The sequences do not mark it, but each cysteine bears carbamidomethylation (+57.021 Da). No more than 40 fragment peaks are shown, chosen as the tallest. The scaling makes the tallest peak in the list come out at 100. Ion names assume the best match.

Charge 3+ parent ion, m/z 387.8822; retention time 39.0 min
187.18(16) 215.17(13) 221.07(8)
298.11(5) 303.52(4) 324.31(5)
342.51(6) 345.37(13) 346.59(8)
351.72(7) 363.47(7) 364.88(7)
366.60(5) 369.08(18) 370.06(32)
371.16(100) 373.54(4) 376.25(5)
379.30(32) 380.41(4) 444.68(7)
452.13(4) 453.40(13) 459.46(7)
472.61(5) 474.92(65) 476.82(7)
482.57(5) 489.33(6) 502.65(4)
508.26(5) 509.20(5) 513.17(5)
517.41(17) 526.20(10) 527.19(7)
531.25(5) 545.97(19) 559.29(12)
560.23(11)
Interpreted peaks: 345.37 [y3 or y8+++], 453.40 [y7++], 508.26 [y4], 517.41 [y8++], 545.97 [y9++]
Interpretation: AGQFHIYAVR
Confidence in the match: 99%
Also possible: -
Modifications: none | Chemical formula: C54H80N16O13 | Monoisotopic mass: 1160.6091 Da | Intensity explained: 13% | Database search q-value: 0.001

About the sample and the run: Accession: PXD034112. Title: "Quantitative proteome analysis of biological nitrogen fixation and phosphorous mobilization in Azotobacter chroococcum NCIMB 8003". Experimental condition: organism: Azotobacter chroococcum; strain: NCIMB 8003; material: cells. Protein digestion was performed with trypsin. Fragment spectra were generated by CID and measured on Orbitrap Fusion. Fragment m/z values are accurate only to about 0.5.